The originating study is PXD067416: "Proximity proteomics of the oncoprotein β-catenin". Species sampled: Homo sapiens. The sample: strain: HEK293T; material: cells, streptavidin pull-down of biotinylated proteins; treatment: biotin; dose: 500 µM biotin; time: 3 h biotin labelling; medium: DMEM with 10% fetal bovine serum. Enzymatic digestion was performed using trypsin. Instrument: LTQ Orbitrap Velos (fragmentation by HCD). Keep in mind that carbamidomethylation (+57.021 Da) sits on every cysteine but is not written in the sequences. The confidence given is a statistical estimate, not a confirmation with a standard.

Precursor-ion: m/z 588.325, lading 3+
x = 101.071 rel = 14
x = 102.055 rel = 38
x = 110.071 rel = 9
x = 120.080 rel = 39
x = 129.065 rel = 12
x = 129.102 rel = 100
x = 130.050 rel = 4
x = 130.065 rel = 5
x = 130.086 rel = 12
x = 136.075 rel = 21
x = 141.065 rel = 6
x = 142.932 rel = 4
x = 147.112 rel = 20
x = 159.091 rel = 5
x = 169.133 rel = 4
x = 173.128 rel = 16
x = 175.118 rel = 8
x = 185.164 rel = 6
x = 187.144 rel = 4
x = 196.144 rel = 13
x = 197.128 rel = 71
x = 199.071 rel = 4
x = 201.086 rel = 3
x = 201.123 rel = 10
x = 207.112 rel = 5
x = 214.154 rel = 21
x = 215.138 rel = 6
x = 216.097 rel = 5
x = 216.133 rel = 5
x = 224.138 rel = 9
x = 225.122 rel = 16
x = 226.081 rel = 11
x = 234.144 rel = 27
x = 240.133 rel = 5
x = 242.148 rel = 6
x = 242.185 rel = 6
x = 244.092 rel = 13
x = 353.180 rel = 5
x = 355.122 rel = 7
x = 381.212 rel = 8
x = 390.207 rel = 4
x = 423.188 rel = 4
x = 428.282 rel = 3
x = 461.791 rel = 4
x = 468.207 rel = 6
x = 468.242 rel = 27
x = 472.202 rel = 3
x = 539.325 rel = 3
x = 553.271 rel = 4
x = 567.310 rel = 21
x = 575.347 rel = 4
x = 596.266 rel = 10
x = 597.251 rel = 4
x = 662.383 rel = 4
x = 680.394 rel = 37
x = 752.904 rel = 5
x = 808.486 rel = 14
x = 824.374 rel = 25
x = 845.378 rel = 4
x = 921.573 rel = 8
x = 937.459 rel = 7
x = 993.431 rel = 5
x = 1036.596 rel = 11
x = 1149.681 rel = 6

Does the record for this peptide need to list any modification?
No, none.

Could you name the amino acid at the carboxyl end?
Lysine, K.

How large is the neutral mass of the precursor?
1761.953 Da, found by subtracting 1.00728 from the m/z and multiplying the difference by 3.

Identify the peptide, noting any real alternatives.
QLENELDLKLVSFSK (confidence 99%)

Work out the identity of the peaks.
101.071: a1+ | 102.055: imm(E) | 120.080: imm(F) | 129.102: y1-H2O+ | 130.086: y1-NH3+ | 147.112: y1+ | 214.154: a2+ | 216.097: internal EN-CO | 216.133: y2-H2O+ | 224.138: b2-H2O+ | 225.122: b2-NH3+ | 226.081: internal EN-H2O | 234.144: y2+ | 242.148: b2+ | 242.185: internal LK | 244.092: internal EN | 353.180: b3-H2O+ | 381.212: y3+ | 428.282: internal KLVS | 468.207: b4-NH3+ | 468.242: y4+ | 472.202: internal NELD | 567.310: y5+ | 575.347: y10++ | 596.266: b5-H2O+ | 597.251: b5-NH3+ | 662.383: y6-H2O+ | 680.394: y6+ | 808.486: y7+ | 824.374: b7-H2O+ | 921.573: y8+ | 937.459: b8-H2O+ | 1036.596: y9+ | 1149.681: y10+

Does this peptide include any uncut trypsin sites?
The sequence shows 1: after K9.

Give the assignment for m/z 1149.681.
At m/z 1149.681: y10+, corresponding to the last 10 residues (LDLKLVSFSK), charge 1+.